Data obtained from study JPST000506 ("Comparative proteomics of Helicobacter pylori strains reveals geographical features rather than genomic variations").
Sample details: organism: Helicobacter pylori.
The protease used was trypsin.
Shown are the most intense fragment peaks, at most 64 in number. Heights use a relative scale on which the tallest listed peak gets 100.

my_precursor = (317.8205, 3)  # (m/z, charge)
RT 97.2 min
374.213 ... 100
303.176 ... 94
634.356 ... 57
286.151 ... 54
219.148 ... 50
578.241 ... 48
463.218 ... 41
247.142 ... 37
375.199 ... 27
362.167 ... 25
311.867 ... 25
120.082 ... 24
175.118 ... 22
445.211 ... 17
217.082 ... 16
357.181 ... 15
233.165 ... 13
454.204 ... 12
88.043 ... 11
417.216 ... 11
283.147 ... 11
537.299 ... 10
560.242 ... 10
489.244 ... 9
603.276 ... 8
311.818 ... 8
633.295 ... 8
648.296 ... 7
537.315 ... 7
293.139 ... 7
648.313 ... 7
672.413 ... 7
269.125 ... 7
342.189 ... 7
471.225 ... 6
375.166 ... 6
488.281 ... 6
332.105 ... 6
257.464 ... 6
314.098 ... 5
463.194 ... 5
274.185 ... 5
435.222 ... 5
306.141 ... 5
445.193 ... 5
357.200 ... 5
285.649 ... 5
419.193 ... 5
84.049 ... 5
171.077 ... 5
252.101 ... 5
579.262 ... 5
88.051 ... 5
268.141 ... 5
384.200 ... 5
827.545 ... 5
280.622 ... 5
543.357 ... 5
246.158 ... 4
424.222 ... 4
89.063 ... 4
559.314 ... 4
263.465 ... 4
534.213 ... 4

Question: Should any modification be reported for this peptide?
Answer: No modification to report.

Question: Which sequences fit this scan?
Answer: FVDTDAQR (99%)

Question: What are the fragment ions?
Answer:
  120.082 imm. F
  175.118 y1
  217.082 internal DT
  219.148 a2
  247.142 b2
  286.151 y2-NH3
  303.176 y2
  311.818 p-H2O+++
  314.098 internal DTD-H2O
  332.105 internal DTD
  357.181 y3-NH3
  362.167 b3
  374.213 y3
  435.222 a4
  445.211 b4-H2O
  463.218 b4
  471.225 y4-H2O
  489.244 y4
  560.242 b5-H2O
  578.241 b5